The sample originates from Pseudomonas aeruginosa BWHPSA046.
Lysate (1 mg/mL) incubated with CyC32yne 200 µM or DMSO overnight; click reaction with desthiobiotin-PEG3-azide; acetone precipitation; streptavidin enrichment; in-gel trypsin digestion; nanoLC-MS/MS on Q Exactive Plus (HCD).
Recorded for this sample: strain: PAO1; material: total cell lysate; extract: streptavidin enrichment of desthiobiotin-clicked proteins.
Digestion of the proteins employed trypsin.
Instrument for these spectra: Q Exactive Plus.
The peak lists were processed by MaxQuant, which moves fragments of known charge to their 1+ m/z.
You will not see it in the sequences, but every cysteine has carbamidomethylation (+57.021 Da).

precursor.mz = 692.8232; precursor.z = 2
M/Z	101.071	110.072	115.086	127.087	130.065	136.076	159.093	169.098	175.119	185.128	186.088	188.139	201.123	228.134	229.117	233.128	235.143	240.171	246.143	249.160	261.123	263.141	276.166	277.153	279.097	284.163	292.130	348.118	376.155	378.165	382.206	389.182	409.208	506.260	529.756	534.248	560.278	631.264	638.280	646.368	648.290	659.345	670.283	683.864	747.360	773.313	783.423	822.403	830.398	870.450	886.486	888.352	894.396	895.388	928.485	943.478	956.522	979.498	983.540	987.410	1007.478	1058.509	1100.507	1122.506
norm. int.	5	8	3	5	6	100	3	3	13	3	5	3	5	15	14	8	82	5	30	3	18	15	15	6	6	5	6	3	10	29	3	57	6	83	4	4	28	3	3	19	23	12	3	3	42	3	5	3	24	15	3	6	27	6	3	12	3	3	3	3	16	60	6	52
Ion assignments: 175.119 y1 +R, 276.166 y2 +T, 534.248 y4 +EE, 648.290 y5 +N, 747.360 y6 +V, 894.396 y7 +M[+15.9949], 1007.478 y8 +L, 1122.506 y9 +D, 263.141 b2 +YV, 378.165 b3 +D, 638.280 b5 +LM[+15.9949], 631.264 y5-NH3, 830.398 y7-CH4SO, 943.478 y8-CH4SO, 1058.509 y9-CH4SO, 235.143 a2, 201.123 int(DL-CO), 229.117 int(DL), 376.155 int(DLM[+15.9949]), 136.076 Y immonium
Peptide: YVDLM[+15.9949]VNEETR
Confidence: almost certain, 99%
Alternatives: none found
Elemental formula: C58H93N15O22S | Calculated mass: 1383.6340 Da | Mass error: -1.6 ppm | Cleavages seen: 8 of 10 | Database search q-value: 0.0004 | Source protein: Lysine--tRNA ligase (lysS, Q9HXU0) | Position in protein: 167-177 | Neutral mass: 1383.632 Da